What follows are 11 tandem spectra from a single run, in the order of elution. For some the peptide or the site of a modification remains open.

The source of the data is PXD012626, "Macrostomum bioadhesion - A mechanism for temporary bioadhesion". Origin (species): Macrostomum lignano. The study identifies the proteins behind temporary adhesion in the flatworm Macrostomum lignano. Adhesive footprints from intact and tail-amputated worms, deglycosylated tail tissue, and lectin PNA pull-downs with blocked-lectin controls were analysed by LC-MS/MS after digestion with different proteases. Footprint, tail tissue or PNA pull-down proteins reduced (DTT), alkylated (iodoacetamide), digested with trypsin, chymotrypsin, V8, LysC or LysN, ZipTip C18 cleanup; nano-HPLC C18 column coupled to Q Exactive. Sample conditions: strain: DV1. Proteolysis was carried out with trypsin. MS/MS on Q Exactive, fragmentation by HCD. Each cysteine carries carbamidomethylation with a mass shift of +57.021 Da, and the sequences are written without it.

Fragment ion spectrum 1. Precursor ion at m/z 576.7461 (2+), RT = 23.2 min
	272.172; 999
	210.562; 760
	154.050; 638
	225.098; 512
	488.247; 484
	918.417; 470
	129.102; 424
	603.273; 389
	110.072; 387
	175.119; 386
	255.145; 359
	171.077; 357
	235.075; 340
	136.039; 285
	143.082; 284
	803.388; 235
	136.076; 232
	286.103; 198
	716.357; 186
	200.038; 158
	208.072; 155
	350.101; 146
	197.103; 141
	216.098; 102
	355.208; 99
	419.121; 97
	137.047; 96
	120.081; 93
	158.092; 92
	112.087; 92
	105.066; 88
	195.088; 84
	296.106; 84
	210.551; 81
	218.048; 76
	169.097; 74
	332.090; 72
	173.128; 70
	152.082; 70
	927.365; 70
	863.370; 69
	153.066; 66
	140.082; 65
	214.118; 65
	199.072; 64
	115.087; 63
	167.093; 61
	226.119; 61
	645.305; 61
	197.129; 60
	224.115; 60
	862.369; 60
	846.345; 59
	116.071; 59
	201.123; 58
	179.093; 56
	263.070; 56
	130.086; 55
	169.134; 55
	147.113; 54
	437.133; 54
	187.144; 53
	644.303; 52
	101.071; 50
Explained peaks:
175.119 y1
272.172 y2
488.247 y4
603.273 y5
716.357 y6
803.388 y7
918.417 y8
235.075 b2
350.101 b3
437.133 b4
158.092 y1-NH3
255.145 y2-NH3
171.077 b2-CH4SO
286.103 b3-CH4SO
332.090 b3-H2O
419.121 b4-H2O
112.087 immonium R-NH3
Sequences that fit:
1) SM(+15.99)DSIDSEPR	secure
Error: +1.0 ppm
Bonds covered: 7 of 9
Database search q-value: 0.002
Observed mass: 1151.478 Da

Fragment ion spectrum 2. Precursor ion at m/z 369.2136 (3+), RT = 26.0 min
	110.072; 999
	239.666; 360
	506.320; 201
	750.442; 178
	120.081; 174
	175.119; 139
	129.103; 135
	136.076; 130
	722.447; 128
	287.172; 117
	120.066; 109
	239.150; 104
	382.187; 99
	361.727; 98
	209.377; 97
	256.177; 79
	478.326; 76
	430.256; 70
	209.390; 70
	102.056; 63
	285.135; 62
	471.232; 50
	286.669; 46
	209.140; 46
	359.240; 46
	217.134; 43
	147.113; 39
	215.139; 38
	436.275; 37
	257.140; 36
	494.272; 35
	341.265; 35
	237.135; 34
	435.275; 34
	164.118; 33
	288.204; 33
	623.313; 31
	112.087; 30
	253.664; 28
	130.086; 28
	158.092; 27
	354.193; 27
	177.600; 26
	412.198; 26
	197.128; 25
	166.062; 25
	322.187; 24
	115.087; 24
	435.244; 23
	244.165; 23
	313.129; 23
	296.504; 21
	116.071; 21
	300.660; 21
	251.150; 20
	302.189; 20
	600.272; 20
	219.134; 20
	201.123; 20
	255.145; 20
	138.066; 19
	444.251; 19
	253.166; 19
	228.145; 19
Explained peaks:
120.066 y1
219.134 y2
300.660 y5 2+
256.177 b2
506.320 b4
253.664 b4 2+
302.189 b5 2+
750.442 b6
444.251 b7 2+
102.056 y1-H2O
201.123 y2-H2O
239.150 b2-NH3
435.244 b7-H2O 2+
341.265 a3
478.326 a4
722.447 a6
209.140 int(HV-CO)
237.135 int(HV)
251.150 int(LH)
257.140 int(FH-CO)
285.135 int(FH)
382.187 int(HPF)
110.072 immonium H
112.087 immonium R-NH3
120.081 immonium F
Sequences that fit:
1) VRLHPFHVT	secure
Error: -0.2 ppm
Bonds covered: 6 of 8
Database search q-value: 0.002
Observed mass: 1104.619 Da

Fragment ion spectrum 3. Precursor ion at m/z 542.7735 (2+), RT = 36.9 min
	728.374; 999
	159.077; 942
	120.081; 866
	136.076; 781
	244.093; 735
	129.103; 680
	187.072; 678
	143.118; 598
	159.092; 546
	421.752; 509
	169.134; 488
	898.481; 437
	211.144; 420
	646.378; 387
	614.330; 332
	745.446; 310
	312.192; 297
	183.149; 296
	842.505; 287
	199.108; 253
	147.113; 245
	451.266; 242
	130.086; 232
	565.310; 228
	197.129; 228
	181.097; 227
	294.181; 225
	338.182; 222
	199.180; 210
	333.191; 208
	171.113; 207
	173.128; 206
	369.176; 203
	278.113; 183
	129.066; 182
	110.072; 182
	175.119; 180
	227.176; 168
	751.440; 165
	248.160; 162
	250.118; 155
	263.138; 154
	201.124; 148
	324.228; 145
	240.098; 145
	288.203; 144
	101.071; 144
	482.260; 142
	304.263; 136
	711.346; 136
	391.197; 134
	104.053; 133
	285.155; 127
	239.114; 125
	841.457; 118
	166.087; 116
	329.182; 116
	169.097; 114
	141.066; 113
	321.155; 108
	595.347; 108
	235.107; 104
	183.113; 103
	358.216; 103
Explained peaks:
338.182 y2
451.266 y3
614.330 y4
728.374 y5
841.457 y6
898.481 y7
187.072 b2
244.093 b3
321.155 y2-NH3
711.346 y5-NH3
159.077 a2
285.155 int(GIN)
391.197 int(INY)
136.076 immonium Y
Sequences that fit:
1) DAGINYIRY	secure
Error: -2.3 ppm
Bonds covered: 6 of 8
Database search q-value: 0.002
Observed mass: 1083.532 Da

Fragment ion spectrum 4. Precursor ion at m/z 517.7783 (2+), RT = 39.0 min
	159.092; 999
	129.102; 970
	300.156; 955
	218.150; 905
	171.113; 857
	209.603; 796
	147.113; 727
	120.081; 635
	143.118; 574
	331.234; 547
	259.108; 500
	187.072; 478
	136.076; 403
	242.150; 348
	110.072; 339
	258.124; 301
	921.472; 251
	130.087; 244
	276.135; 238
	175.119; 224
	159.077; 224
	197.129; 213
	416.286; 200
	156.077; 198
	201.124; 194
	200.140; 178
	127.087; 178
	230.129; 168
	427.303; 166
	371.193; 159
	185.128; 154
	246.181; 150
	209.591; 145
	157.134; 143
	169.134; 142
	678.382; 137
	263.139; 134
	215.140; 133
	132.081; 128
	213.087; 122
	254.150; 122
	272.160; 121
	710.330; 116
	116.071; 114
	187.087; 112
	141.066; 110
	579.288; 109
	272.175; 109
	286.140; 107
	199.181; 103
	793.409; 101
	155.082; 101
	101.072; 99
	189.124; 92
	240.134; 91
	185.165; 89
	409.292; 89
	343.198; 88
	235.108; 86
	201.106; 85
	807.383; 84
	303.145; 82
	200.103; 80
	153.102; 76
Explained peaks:
147.113 y1
246.181 y2
416.286 y4
678.382 y6
793.409 y7
921.472 y9
171.113 b2
242.150 b3
129.102 y1-H2O
130.087 y1-NH3
153.102 b2-H2O
143.118 a2
286.140 int(DGL)
120.081 immonium F
Sequences that fit:
1) LGADFDGLVK	secure
Error: -2.3 ppm
Bonds covered: 7 of 9
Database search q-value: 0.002
Observed mass: 1033.542 Da

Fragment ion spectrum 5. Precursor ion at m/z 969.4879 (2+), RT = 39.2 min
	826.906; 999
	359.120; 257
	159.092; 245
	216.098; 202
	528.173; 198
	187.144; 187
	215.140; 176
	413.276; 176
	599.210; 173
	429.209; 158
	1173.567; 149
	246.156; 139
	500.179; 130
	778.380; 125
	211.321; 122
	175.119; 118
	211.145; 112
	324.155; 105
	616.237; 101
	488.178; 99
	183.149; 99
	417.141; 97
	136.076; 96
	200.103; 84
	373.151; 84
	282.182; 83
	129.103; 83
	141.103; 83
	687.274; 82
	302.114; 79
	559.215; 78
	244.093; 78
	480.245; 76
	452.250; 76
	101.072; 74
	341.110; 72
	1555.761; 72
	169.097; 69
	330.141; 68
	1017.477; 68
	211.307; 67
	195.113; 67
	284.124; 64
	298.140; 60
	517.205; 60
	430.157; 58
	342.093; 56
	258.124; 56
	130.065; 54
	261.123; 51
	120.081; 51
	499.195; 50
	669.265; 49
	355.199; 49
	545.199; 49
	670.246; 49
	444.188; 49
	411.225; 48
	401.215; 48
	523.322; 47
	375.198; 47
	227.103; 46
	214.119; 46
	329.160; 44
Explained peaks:
175.119 y1
246.156 y2
375.198 y3
1017.477 y8
1173.567 y10
1555.761 y14
778.380 y14 2+
826.906 y15 2+
215.140 b2
187.144 a2
214.119 int(GVG)
282.182 int(LAP)
284.124 int(PEG)
324.155 int(PPE)
480.245 int(PPEGV)
101.072 immonium Q
159.092 immonium W
Sequences that fit:
1) TLAPPEGVGVEQQAWEAR	probable
Error: -1.6 ppm
Bonds covered: 8 of 17
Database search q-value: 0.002
Observed mass: 1936.961 Da

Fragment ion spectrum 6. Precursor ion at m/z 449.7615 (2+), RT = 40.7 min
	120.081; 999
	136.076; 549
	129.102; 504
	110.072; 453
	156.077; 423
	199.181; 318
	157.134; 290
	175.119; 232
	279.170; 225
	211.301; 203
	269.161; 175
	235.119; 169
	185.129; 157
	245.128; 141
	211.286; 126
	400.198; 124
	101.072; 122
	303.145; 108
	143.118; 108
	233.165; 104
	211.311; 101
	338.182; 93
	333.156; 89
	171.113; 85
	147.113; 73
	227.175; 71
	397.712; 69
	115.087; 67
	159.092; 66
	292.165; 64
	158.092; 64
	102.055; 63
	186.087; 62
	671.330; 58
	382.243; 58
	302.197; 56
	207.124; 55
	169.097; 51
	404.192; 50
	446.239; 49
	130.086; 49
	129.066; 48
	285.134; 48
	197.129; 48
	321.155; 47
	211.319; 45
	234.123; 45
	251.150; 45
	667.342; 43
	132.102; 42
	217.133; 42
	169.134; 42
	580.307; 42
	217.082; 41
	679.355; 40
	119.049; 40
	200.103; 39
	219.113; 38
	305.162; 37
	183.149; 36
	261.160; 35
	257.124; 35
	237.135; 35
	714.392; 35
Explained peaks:
156.077 y1
269.161 y2
382.243 y3
714.392 y6
185.129 b2
251.150 y2-H2O
157.134 a2
257.124 int(AAN)
333.156 int(ANF)
404.192 int(AANF)
446.239 int(ANFL)
110.072 immonium H
120.081 immonium F
Sequences that fit:
1) IAANFLLH	uncertain
Observed mass: 897.508 Da

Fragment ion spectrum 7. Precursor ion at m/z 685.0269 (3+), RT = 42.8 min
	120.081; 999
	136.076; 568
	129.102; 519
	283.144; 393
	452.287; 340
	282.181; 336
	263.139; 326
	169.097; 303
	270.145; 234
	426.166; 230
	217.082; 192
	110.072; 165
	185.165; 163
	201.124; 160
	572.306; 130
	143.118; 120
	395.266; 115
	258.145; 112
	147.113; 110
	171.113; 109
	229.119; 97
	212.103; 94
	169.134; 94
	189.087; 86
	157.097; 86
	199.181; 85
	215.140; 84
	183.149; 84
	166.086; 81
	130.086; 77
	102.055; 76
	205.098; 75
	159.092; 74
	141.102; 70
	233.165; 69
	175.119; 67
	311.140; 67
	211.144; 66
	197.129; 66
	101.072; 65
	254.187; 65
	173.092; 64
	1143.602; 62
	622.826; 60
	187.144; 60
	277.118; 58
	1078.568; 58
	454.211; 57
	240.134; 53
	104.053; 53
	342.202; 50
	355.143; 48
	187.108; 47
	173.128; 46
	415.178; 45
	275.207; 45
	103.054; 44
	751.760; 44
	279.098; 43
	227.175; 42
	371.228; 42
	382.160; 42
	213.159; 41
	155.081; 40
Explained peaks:
147.113 y1
275.207 y2
1143.602 y10
572.306 y10 2+
622.826 y11 2+
311.140 b2
426.166 b3
129.102 y1-H2O
130.086 y1-NH3
283.144 a2
240.134 int(GVT-H2O)
258.145 int(GVT)
342.202 int(DLL)
371.228 int(ELK)
101.072 immonium Q
102.055 immonium E
120.081 immonium F
136.076 immonium Y
Sequences that fit:
1) FYDLLGVTPNASEQELKK selected as M+1	probable
Bonds covered: 6 of 17
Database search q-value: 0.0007
Observed mass: 2052.059 Da (M+1 peak)

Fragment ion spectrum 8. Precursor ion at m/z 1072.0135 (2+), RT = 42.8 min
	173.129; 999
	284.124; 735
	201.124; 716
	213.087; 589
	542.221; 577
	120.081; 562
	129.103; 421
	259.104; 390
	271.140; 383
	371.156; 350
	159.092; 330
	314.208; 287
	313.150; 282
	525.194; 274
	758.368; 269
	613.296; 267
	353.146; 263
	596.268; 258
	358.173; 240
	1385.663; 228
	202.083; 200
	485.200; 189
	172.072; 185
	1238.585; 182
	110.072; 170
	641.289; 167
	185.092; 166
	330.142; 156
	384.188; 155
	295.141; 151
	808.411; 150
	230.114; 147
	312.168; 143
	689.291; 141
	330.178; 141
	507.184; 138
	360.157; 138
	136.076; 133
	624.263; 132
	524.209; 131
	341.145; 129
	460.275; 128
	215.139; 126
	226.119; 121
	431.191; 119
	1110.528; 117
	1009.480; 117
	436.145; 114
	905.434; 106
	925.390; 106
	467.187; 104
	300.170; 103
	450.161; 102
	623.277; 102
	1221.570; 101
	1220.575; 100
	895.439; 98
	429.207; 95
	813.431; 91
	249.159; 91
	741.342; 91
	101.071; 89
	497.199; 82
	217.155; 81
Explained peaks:
217.155 y2
758.368 y8
905.434 y9
201.124 b2
314.208 b3
808.411 b7
895.439 b8
1009.480 b9
1110.528 b10
1238.585 b11
1385.663 b12
741.342 y8-NH3
1220.575 b11-H2O
1221.570 b11-NH3
173.129 a2
259.104 int(SNG)
271.140 int(NGV)
284.124 int(PDA)
330.142 int(ASNG)
358.173 int(SNGV)
360.157 int(FPD)
371.156 int(PDAS)
431.191 int(SNTQ)
485.200 int(PDASN)
542.221 int(PDASNG)
101.071 immonium Q
110.072 immonium H
120.081 immonium F
159.092 immonium W
Sequences that fit:
1) TVIWGNHSNTQFPDASNGVV	probable
Error: -0.3 ppm
Bonds covered: 9 of 19
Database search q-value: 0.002
Observed mass: 2142.012 Da

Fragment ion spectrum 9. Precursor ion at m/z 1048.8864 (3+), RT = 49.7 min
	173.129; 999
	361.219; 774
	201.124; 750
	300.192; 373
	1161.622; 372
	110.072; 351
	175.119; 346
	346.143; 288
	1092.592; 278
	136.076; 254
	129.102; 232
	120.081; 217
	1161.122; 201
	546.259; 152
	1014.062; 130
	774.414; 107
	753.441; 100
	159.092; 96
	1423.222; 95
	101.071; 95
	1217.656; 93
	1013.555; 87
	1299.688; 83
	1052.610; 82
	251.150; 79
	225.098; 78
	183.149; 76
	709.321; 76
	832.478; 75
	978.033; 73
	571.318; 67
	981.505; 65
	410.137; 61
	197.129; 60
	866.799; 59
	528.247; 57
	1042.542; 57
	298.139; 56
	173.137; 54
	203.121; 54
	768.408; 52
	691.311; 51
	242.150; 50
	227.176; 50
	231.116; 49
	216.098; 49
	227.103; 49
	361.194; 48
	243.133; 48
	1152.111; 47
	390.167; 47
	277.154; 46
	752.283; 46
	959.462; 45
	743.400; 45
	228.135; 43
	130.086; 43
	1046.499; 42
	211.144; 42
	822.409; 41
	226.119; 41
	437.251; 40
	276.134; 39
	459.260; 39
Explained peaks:
175.119 y1
361.219 y3
743.400 y7
1052.610 y10
753.441 y14 2+
832.478 y16 2+
978.033 y18 2+
1013.555 y19 2+
1092.592 y21 2+
1161.122 y22 2+
1217.656 y23 2+
981.505 y27 3+
201.124 b2
300.192 b3
546.259 b5
709.321 b6
822.409 b7
959.462 b8
1046.499 b9
571.318 y5-H2O
1152.111 y22-H2O 2+
528.247 b5-H2O
691.311 b6-H2O
173.129 a2
1042.542 p-NH3 3+
183.149 int(PL-CO)
197.129 int(PV)
203.121 int(VM-CO)
211.144 int(PL)
225.098 int(HS)
231.116 int(VM)
251.150 int(LH)
277.154 int(YL)
346.143 int(VMD)
410.137 int(MDY)
101.071 immonium Q
110.072 immonium H
136.076 immonium Y
1014.062 y19 2+ isotope
1161.622 y22 2+ isotope
Sequences that fit:
1) TVVMDYLHSAAYQGTPLSRPVLGPIDSVR selected as M+2	secure
Bonds covered: 15 of 28
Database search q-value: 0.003
Observed mass: 3143.637 Da (M+2 peak)

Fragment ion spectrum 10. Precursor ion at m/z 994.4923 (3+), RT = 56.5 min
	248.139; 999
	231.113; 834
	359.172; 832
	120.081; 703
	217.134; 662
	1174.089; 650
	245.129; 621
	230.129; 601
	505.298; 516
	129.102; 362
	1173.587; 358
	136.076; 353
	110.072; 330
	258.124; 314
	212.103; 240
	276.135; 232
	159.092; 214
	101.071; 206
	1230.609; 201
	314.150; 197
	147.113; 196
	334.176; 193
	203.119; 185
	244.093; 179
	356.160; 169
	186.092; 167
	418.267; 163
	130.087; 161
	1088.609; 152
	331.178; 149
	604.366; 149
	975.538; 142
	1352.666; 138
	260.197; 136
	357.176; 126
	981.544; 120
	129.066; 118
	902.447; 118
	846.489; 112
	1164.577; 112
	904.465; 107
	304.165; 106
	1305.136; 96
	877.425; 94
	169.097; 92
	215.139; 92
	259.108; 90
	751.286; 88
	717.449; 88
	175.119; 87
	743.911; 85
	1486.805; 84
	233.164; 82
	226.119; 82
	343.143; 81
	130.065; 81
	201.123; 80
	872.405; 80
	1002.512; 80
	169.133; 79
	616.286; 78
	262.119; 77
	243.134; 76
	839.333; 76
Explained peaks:
147.113 y1
260.197 y2
418.267 y4
505.298 y5
604.366 y6
717.449 y7
846.489 y8
975.538 y9
1002.512 y17 2+
1173.587 y20 2+
1230.609 y21 2+
1352.666 y23 2+
276.135 b2
129.102 y1-H2O
130.087 y1-NH3
201.123 y4-NH3 2+
1164.577 y20-H2O 2+
258.124 b2-H2O
259.108 b2-NH3
356.160 b3-NH3
616.286 b5-H2O
101.071 a1
248.139 a2
212.103 int(NP)
215.139 int(TL)
217.134 int(FP-CO)
243.134 int(LE)
245.129 int(FP)
262.119 int(FN)
343.143 int(PNM)
359.172 int(PFN)
110.072 immonium H
120.081 immonium F
136.076 immonium Y
1174.089 y20 2+ isotope
Sequences that fit:
1) QFPFNPNMTEEHYKQLEELVSGTLK selected as M+2	secure
Bonds covered: 12 of 24
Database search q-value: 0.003
Observed mass: 2980.455 Da (M+2 peak)

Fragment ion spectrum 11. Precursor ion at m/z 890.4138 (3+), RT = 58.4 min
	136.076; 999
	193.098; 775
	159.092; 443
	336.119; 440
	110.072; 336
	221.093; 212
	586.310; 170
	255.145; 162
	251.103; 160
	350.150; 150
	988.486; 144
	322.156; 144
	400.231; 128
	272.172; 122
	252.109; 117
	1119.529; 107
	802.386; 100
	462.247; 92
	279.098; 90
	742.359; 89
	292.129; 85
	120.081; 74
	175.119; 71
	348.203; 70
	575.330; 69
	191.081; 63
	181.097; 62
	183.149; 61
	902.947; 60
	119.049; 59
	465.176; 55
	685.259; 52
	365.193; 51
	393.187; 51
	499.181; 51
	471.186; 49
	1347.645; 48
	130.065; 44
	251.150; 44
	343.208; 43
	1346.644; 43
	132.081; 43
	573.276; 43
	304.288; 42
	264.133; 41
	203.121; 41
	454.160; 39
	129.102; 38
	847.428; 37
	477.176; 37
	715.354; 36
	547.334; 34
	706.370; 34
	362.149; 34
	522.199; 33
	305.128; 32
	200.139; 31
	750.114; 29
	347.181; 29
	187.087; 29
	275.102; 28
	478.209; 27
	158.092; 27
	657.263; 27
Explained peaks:
175.119 y1
272.172 y2
343.208 y3
400.231 y4
586.310 y5
715.354 y6
802.386 y7
988.486 y9
1119.529 y10
1346.644 y12
742.359 y13 2+
847.428 y15 2+
221.093 b2
336.119 b3
499.181 b4
685.259 b5
158.092 y1-NH3
255.145 y2-NH3
393.187 y7-NH3 2+
902.947 y16-NH3 2+
193.098 a2
471.186 a4
657.263 a5
251.103 int(YD-CO)
251.150 int(LH)
252.109 int(HN)
264.133 int(YQ-CO)
279.098 int(YD)
292.129 int(YQ)
322.156 int(YW-CO)
348.203 int(PLH)
350.150 int(YW)
365.193 int(LHN)
462.247 int(PLHN)
465.176 int(DYW)
478.209 int(WYQ)
575.330 int(PLHNI)
706.370 int(PLHNIM)
110.072 immonium H
136.076 immonium Y
159.092 immonium W
1347.645 y12 isotope
Sequences that fit:
1) GYDYWYQPLHNIMVSSEWGAPR	secure
Error: +1.0 ppm
Bonds covered: 16 of 21
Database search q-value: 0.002
Observed mass: 2668.220 Da